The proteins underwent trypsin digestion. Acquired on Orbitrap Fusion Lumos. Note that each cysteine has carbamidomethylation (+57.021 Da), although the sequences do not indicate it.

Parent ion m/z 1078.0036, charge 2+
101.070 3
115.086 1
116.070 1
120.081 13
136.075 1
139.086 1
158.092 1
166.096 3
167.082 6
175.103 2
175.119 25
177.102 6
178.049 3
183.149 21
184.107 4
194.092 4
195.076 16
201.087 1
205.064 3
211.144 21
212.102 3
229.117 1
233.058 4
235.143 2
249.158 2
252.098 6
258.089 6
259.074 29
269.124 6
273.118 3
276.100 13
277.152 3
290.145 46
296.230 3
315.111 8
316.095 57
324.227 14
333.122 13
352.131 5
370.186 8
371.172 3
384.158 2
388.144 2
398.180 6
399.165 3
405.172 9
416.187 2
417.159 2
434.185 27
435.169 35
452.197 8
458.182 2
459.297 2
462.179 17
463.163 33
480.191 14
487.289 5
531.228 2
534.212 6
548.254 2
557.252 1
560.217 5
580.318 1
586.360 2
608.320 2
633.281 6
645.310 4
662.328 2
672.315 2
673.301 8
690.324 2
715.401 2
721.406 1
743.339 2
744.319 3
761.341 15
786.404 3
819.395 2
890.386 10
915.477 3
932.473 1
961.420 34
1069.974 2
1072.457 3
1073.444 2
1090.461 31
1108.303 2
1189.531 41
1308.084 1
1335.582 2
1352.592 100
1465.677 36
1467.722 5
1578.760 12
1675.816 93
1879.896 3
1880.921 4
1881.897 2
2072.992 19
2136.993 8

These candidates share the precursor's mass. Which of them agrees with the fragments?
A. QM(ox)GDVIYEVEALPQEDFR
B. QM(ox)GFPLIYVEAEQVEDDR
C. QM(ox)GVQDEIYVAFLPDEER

Option B.

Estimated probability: 0.99
Peak assignments: y11+ (1352.592); y14+ (1675.816); b3-NH3+ (316.095); y2+ (290.145); y10+ (1189.531); y12+ (1465.677); y8+ (961.420); b4-NH3+ (463.163); y9+ (1090.461); b2-NH3+ (259.074); y1+ (175.119); PL-CO internal (183.149); PL internal (211.144); b4-H2O+ (462.179); y6+ (761.341); PLI internal (324.227); b4+ (480.191); b2+ (276.100); Imm-F (120.081); b3+ (333.122); y13+ (1578.760); y7+ (890.386); y3+ (405.172); b6-NH3+ (673.301); b3-H2O+ (315.111); a4+ (452.197); b2-H2O+ (258.089); y5+ (633.281); y4+ (534.212); b3-CH4SO+ (269.124); b5-NH3+ (560.217); PLIY internal (487.289); M(ox)GF internal (352.131); y16+ (1879.896); M(ox)G internal (205.064); b2-CH4SO+ (212.102); y9-H2O+ (1072.457); a1+ (101.070); y6-NH3+ (744.319); IY internal (277.152); y2-NH3+ (273.118); a6+ (662.328); y9-NH3+ (1073.444); b6-H2O+ (672.315); PLIYVE internal (715.401); PLIYV internal (586.360); b6+ (690.324); y3-NH3+ (388.144); IY-CO internal (249.158); VE internal (229.117); Imm-Y (136.075); y1-NH3+ (158.092); EA internal (201.087)